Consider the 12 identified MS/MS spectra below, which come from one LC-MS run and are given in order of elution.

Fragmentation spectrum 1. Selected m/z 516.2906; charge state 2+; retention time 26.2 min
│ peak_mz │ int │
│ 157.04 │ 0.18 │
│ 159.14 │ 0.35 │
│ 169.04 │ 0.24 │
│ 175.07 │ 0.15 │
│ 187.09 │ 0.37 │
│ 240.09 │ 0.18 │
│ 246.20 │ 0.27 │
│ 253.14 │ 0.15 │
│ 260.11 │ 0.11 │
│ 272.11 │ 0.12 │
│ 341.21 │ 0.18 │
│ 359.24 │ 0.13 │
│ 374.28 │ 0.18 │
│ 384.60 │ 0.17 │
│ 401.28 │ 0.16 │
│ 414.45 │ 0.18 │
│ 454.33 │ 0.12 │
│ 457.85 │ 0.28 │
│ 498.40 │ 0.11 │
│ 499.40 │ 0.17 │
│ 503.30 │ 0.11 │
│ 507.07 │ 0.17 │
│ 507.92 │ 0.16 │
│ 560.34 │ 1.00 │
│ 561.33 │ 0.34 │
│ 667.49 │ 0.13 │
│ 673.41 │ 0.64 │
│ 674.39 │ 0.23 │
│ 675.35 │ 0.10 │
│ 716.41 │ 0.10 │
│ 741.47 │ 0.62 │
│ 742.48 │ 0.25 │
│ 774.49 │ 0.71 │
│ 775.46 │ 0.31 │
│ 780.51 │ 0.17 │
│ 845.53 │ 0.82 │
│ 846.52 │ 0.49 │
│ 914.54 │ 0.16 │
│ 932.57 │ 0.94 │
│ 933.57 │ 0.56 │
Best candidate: VSATIGEGAVK (secure)
Chemical formula: C44H78N12O16
Error: +0.7 ppm
Assigned peaks: a(2) (159.14); b(2)-H2O (169.04); b(2) (187.09); b(3)-H2O (240.09); y(2) (246.20); b(4)-H2O (341.21); b(4) (359.24); y(4) (374.28); y(9)-H2O^2 (414.45); b(5)-H2O (454.33); y(5) (503.30); y(6) (560.34); y(6)+i (561.33); y(7) (673.41); y(7)+i (674.39); y(8) (774.49); y(8)+i (775.46); y(9) (845.53); y(9)+i (846.52); y(10)-H2O (914.54); y(10) (932.57); y(10)+i (933.57)

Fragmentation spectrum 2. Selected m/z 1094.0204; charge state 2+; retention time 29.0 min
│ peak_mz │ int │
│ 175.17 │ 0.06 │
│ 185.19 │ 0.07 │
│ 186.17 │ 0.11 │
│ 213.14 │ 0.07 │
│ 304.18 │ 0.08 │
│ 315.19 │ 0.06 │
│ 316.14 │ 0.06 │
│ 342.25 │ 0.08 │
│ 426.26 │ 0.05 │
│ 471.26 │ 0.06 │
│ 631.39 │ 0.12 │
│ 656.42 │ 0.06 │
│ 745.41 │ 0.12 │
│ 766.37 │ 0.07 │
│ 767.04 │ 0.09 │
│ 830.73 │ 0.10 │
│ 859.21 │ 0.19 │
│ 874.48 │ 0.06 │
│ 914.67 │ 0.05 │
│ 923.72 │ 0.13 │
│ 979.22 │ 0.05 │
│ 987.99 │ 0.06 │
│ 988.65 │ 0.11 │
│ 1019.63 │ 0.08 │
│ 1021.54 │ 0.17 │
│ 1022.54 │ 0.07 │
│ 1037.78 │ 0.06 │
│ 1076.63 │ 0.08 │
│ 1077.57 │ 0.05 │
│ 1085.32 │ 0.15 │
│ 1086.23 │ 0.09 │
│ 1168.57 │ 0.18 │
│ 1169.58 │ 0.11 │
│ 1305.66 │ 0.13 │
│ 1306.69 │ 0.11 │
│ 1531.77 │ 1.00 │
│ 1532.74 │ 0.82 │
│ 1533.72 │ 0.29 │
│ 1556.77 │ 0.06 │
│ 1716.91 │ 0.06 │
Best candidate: IVEEGKPEHFFENPTEER (secure)
Chemical formula: C97H143N25O33
Error: -0.8 ppm
Assigned peaks: y(1) (175.17); a(2) (185.19); b(2) (213.14); y(2) (304.18); b(3) (342.25); b(4) (471.26); y(5) (631.39); b(6) (656.42); y(6) (745.41); y(12)^2 (766.37); y(13)^2 (830.73); y(14)^2 (859.21); y(7) (874.48); y(15)-H2O^2 (914.67); y(15)^2 (923.72); y(16)-H2O^2 (979.22); y(16)^2 (987.99); b(9) (1019.63); y(8) (1021.54); y(8)+i (1022.54); y(17)^2 (1037.78); parent-H2O^2 (1085.32); y(9) (1168.57); y(9)+i (1169.58); y(10) (1305.66); y(10)+i (1306.69); y(12) (1531.77); y(12)+i (1532.74); b(13) (1556.77); y(14) (1716.91)

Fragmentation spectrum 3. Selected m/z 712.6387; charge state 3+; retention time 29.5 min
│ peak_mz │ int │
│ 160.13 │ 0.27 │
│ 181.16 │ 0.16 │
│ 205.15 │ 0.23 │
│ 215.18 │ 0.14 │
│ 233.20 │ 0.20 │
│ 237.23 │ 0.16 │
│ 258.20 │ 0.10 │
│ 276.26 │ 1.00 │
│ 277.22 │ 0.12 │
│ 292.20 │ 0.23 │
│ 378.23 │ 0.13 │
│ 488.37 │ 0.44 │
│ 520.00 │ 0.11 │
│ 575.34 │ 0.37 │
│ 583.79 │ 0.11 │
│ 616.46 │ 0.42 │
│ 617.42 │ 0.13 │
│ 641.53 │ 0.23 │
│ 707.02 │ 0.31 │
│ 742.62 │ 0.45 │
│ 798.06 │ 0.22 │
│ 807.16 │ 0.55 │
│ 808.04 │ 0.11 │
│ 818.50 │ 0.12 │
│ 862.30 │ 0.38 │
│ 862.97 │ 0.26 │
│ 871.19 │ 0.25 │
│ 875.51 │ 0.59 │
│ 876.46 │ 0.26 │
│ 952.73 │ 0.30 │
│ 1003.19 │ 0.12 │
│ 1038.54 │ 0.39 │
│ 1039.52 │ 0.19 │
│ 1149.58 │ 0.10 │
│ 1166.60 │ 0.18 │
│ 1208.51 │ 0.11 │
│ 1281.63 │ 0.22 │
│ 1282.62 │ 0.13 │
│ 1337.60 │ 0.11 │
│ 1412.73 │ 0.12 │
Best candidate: MTYQEAMDQYGSDKPDTR (secure)
Chemical formula: C88H134N24O34S2
Error: +0.3 ppm
Assigned peaks: a(2) (205.15); b(2)-H2O (215.18); b(2) (233.20); y(2)-H2O (258.20); y(2) (276.26); b(3)-H2O (378.23); y(4) (488.37); y(9)^2 (520.00); y(10)^2 (583.79); y(5) (616.46); y(5)+i (617.42); y(11)^2 (641.53); y(13)^2 (742.62); y(14)-H2O^2 (798.06); y(14)^2 (807.16); y(7) (818.50); y(15)^2 (871.19); y(8) (875.51); y(8)+i (876.46); y(16)^2 (952.73); y(17)^2 (1003.19); y(9) (1038.54); y(9)+i (1039.52); y(10)-NH3 (1149.58); y(10) (1166.60); y(11) (1281.63); y(11)+i (1282.62); y(12) (1412.73)

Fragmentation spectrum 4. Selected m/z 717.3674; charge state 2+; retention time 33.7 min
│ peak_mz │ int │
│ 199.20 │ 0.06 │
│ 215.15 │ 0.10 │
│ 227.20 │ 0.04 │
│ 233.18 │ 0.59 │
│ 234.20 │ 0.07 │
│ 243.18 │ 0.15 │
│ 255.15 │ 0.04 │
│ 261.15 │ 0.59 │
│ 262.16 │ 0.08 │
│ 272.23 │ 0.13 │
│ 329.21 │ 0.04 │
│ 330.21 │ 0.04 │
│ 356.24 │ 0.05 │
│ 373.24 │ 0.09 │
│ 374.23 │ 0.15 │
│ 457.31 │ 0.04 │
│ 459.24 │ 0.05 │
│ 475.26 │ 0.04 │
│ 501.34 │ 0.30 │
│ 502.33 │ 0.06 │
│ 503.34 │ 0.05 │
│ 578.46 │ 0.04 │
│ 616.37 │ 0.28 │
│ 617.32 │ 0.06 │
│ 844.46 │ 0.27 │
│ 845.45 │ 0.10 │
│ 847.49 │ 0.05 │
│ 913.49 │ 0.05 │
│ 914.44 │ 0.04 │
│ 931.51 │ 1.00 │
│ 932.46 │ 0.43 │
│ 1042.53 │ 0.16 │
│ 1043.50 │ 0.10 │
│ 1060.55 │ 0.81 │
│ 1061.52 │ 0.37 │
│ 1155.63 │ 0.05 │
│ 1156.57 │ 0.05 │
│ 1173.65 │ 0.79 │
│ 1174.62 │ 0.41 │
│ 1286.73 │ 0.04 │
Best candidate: FLLESEVDQTPR (secure)
Chemical formula: C63H100N16O22
Error: +0.3 ppm
Assigned peaks: a(2) (233.18); b(2)-H2O (243.18); y(2)-NH3 (255.15); b(2) (261.15); y(2) (272.23); y(3) (373.24); b(3) (374.23); y(8)-H2O^2 (457.31); a(4) (475.26); y(4) (501.34); y(4)+i (502.33); b(4) (503.34); y(10)-H2O^2 (578.46); y(5) (616.37); y(5)+i (617.32); y(7) (844.46); y(7)+i (845.45); y(8)-H2O (913.49); y(8) (931.51); y(8)+i (932.46); y(9)-H2O (1042.53); y(9)-H2O+i (1043.50); y(9) (1060.55); y(10)-H2O (1155.63); y(10) (1173.65); y(10)+i (1174.62); y(11) (1286.73)

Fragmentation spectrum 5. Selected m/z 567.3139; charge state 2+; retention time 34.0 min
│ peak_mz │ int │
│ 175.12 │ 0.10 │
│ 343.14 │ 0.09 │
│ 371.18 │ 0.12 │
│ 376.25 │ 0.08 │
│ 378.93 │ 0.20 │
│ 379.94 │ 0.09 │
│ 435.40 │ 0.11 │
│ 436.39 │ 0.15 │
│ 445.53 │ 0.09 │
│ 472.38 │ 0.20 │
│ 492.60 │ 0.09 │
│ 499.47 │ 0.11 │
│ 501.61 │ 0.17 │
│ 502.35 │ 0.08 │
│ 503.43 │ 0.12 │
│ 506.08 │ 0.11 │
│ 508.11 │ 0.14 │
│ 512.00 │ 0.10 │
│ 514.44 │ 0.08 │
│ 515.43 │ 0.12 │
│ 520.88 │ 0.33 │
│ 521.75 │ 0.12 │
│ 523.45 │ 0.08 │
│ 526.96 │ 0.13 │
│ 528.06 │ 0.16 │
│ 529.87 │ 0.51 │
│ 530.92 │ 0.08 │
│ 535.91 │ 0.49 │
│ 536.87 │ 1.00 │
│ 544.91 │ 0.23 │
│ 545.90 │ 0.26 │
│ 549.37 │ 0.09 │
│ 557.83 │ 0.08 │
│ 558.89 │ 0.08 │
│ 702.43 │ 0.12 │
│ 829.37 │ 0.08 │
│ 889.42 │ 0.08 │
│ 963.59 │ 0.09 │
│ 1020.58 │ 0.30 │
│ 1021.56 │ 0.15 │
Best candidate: IGGDEFGVIVK (secure)
Chemical formula: C52H84N12O16
Error: +0.4 ppm
Assigned peaks: b(4) (343.14); b(5) (472.38); y(5) (515.43); y(9) (963.59); y(10) (1020.58); y(10)+i (1021.56)

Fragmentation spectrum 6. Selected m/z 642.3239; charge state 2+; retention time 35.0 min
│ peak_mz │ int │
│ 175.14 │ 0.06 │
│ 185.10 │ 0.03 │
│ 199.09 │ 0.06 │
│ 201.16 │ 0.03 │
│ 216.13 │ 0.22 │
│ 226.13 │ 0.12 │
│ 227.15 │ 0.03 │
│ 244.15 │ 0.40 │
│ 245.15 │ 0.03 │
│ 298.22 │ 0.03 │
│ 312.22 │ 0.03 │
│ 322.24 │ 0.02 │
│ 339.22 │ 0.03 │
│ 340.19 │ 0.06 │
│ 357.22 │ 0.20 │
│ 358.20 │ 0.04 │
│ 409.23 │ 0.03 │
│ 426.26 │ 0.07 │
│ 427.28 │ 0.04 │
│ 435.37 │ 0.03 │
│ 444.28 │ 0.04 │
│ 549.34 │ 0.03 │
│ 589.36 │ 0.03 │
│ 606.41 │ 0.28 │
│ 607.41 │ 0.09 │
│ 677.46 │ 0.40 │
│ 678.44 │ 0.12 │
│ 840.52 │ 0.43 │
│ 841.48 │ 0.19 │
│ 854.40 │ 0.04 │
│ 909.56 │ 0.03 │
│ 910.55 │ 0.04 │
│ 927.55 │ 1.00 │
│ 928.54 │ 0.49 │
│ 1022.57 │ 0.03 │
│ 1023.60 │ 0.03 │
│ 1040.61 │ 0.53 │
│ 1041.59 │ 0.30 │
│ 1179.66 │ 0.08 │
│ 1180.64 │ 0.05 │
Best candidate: NELSYAGNFLR (secure)
Chemical formula: C57H86N16O18
Error: +2.1 ppm
Assigned peaks: y(1) (175.14); a(2) (216.13); b(2)-H2O (226.13); b(2) (244.15); b(3)-NH3 (340.19); b(3) (357.22); b(3)+i (358.20); b(4)-H2O (426.26); y(3) (435.37); b(4) (444.28); y(4) (549.34); y(5) (606.41); y(6) (677.46); y(7) (840.52); y(7)+i (841.48); y(8)-H2O (909.56); y(8)-NH3 (910.55); y(8) (927.55); y(8)+i (928.54); y(9)-H2O (1022.57); y(9)-NH3 (1023.60); y(9) (1040.61); y(9)+i (1041.59)

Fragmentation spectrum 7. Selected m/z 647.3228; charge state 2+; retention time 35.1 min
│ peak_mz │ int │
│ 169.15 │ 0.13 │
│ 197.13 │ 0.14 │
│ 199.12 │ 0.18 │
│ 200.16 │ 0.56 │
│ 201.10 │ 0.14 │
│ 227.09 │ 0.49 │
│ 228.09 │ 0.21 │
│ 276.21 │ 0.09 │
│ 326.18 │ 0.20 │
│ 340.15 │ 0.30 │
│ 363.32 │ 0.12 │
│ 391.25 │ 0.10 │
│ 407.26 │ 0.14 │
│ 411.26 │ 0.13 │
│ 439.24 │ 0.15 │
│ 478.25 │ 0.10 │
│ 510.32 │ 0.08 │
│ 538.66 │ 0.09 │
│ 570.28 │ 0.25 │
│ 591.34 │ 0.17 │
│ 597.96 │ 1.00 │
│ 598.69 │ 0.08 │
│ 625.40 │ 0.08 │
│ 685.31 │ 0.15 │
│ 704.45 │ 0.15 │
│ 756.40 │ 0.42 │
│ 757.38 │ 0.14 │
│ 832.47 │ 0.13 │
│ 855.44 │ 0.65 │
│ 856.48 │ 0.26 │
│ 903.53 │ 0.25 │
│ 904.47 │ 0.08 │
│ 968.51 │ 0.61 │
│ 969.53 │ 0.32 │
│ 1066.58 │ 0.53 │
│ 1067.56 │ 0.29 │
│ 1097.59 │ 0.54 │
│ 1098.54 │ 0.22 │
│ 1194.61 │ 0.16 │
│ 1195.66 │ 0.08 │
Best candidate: VPEIVADYMEK (secure)
Chemical formula: C58H92N12O19S
Error: -0.9 ppm
Assigned peaks: a(2) (169.15); b(2) (197.13); y(2) (276.21); b(3) (326.18); y(3) (407.26); a(4) (411.26); b(4) (439.24); a(5) (510.32); y(4) (570.28); b(6)-H2O (591.34); y(10)^2 (597.96); y(5) (685.31); y(6) (756.40); y(6)+i (757.38); y(7) (855.44); y(7)+i (856.48); y(8) (968.51); y(8)+i (969.53); y(9) (1097.59); y(9)+i (1098.54); y(10) (1194.61); y(10)+i (1195.66)

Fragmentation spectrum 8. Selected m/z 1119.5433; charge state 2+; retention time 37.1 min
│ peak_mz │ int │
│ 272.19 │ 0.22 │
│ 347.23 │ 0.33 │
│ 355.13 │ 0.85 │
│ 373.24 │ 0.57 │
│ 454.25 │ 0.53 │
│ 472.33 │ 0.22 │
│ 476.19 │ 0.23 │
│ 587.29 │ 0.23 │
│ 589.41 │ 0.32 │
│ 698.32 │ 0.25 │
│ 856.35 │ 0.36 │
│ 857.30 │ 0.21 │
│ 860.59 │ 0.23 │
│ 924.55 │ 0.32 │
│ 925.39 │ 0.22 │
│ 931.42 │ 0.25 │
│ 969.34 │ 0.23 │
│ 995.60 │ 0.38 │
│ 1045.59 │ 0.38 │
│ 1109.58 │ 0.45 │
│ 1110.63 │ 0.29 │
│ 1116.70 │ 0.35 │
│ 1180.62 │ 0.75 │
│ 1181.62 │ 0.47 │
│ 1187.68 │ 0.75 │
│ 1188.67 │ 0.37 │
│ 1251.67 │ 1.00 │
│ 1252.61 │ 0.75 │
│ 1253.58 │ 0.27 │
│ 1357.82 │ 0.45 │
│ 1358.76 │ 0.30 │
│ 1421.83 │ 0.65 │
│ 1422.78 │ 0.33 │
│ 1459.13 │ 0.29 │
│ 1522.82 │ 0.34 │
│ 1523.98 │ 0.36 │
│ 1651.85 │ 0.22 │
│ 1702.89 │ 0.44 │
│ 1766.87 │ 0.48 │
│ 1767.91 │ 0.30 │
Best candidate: DGVTVDETGIAANATSM(ox)LESLK (secure)
Chemical formula: C92H156N24O38S
Error: -0.6 ppm
Assigned peaks: b(3) (272.19); y(3) (347.23); b(4)-H2O (355.13); b(4) (373.24); b(5)-H2O (454.25); b(5) (472.33); y(4) (476.19); b(6) (587.29); y(5) (589.41); b(7)-H2O (698.32); b(9)-H2O (856.35); b(9)-H2O+i (857.30); y(8) (924.55); y(8)+i (925.39); y(9) (995.60); y(10) (1109.58); y(11) (1180.62); y(11)+i (1181.62); y(12) (1251.67); y(12)+i (1252.61); y(14) (1421.83); y(14)+i (1422.78); y(15) (1522.82); y(15)+i (1523.98); y(16) (1651.85); y(17) (1766.87); y(17)+i (1767.91)

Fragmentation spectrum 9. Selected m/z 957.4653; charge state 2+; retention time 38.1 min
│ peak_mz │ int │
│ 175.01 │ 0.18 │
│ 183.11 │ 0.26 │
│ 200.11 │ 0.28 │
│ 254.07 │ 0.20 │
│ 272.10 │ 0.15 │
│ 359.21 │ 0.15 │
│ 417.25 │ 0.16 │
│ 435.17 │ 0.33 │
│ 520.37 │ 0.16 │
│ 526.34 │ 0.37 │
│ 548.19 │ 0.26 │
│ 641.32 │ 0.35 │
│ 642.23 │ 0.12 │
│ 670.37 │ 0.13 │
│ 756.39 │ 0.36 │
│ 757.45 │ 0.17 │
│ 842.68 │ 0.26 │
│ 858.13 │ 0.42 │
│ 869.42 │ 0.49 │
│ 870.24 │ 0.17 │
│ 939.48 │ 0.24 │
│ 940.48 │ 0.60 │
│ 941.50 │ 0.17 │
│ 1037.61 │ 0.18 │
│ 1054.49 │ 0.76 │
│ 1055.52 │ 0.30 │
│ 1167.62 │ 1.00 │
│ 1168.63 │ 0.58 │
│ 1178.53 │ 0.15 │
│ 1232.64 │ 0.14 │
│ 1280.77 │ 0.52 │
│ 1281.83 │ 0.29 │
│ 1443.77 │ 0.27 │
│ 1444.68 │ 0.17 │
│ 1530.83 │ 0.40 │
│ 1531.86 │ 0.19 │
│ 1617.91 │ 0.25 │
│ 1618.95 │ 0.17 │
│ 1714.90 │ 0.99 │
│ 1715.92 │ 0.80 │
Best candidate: AQPSSYLLNAIDDSYTR (secure)
Chemical formula: C83H128N22O30
Error: -0.3 ppm
Assigned peaks: y(1) (175.01); b(2)-NH3 (183.11); b(2) (200.11); y(4) (526.34); y(5) (641.32); y(5)+i (642.23); y(6) (756.39); y(6)+i (757.45); y(15)^2 (858.13); y(7) (869.42); y(7)+i (870.24); y(8) (940.48); y(8)+i (941.50); y(9)-NH3 (1037.61); y(9) (1054.49); y(9)+i (1055.52); y(10) (1167.62); y(10)+i (1168.63); y(11) (1280.77); y(11)+i (1281.83); y(12) (1443.77); y(12)+i (1444.68); y(13) (1530.83); y(13)+i (1531.86); y(14) (1617.91); y(14)+i (1618.95); y(15) (1714.90); y(15)+i (1715.92)

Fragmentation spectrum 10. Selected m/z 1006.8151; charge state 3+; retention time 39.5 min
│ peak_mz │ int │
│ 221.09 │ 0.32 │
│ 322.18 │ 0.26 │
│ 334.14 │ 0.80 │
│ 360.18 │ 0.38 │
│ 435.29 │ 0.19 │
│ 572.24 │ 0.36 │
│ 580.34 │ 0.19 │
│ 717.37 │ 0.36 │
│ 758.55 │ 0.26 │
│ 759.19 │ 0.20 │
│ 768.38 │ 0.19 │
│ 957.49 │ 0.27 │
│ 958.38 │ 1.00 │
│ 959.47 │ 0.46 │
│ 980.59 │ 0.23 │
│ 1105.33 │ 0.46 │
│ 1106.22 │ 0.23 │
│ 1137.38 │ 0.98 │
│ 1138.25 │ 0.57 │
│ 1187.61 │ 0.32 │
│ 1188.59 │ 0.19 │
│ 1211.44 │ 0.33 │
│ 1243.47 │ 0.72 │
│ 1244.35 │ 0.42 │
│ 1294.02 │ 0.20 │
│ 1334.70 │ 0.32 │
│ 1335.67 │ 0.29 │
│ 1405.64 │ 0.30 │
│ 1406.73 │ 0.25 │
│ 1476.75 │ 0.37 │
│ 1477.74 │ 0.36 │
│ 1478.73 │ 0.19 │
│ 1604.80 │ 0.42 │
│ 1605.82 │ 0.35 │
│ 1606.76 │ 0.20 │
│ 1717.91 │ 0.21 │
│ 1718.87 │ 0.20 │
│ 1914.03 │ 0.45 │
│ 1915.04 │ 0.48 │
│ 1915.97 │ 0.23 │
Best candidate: GYIVTPDPM(ox)DPVIQAAFNDGAIHEFER (secure)
Chemical formula: C135H200N34O43S
Error: +0.2 ppm
Assigned peaks: b(2) (221.09); b(3) (334.14); y(4) (580.34); y(5) (717.37); y(20)^3 (758.55); y(17)^2 (957.49); y(8) (958.38); y(8)+i (959.47); y(20)^2 (1137.38); y(10) (1187.61); y(10)+i (1188.59); y(22)^2 (1243.47); y(23)^2 (1294.02); y(11) (1334.70); y(11)+i (1335.67); y(12) (1405.64); y(12)+i (1406.73); y(13) (1476.75); y(13)+i (1477.74); y(14) (1604.80); y(14)+i (1605.82); y(15) (1717.91); y(15)+i (1718.87); y(17) (1914.03); y(17)+i (1915.04)

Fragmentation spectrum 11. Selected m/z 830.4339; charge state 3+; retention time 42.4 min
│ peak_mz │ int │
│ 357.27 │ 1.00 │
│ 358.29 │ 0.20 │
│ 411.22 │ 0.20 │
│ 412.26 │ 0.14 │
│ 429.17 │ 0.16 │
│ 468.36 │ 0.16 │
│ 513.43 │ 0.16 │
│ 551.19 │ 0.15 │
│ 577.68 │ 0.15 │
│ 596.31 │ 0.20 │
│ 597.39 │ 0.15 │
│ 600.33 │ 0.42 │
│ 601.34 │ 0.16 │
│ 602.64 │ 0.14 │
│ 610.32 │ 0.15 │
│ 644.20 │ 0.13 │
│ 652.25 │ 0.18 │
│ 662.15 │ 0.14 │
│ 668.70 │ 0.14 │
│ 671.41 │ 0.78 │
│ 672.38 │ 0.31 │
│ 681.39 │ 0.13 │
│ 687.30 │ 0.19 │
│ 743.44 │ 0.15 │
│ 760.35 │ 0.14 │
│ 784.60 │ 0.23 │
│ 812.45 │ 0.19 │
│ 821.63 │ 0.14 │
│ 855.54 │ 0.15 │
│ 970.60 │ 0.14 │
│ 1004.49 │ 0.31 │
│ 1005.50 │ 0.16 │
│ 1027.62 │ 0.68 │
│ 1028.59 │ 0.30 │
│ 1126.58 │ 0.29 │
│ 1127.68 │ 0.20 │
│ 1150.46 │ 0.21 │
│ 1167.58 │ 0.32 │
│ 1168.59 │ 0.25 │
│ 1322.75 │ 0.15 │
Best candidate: AGNSVALFEDYPVVGDAIASGVPLK (secure)
Chemical formula: C113H177N27O36
Error: -2.0 ppm
Assigned peaks: y(3) (357.27); y(3)+i (358.29); b(5)-H2O (411.22); b(5) (429.17); y(5) (513.43); b(7)-NH3 (596.31); y(6) (600.33); y(6)+i (601.34); y(14)^2 (662.15); y(7) (671.41); y(7)+i (672.38); y(15)^2 or b(8)-NH3 (743.44); b(8) or b(15)^2 (760.35); y(8) (784.60); y(9) (855.54); y(10) (970.60); b(10) (1004.49); b(10)+i (1005.50); y(11) (1027.62); y(11)+i (1028.59); y(12) (1126.58); y(12)+i (1127.68); b(11)-NH3 (1150.46); b(11) (1167.58); b(11)+i (1168.59); y(14) (1322.75)

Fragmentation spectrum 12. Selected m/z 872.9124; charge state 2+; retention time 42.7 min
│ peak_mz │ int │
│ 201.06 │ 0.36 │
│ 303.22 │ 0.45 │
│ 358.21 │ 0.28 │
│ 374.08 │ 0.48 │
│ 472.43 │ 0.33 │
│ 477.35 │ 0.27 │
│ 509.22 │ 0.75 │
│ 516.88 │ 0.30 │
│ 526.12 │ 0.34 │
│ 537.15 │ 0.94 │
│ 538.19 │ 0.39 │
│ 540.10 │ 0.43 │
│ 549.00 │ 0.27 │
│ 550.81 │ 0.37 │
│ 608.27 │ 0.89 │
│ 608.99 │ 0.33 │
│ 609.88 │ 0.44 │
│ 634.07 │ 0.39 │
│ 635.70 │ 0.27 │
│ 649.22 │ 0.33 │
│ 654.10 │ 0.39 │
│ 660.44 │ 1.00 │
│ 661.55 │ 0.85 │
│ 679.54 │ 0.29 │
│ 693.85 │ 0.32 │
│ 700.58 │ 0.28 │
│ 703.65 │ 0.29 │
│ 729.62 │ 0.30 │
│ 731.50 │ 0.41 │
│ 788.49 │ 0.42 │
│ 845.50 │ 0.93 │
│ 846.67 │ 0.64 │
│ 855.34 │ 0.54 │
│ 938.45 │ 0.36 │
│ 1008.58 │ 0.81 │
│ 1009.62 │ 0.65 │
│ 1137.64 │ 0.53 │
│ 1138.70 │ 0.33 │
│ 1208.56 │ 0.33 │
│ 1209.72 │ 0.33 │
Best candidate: (pyro)-QFDYAEYGGAPFLGVK (secure)
Chemical formula: C84H113N17O24
Error: -2.4 ppm
Assigned peaks: y(3) (303.22); b(3) (374.08); a(4) (509.22); b(4) (537.15); b(4)+i (538.19); b(5) (608.27); y(6) (660.44); y(7) (731.50); y(8) (788.49); y(9) (845.50); y(9)+i (846.67); y(10) (1008.58); y(10)+i (1009.62); y(11) (1137.64); y(11)+i (1138.70); y(12) (1208.56)

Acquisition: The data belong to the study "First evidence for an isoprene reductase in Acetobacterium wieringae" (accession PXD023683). Recorded for this sample: organism: enrichment culture (Acetobacterium wieringae and Comamonas sp.); material: cells; medium: H2/bicarbonate minimal medium; treatment: no isoprene; time: 10 days. The digesting enzyme was trypsin. Which instrument and fragmentation? Orbitrap Fusion Lumos and HCD. Fragment m/z values are accurate only to about 0.5.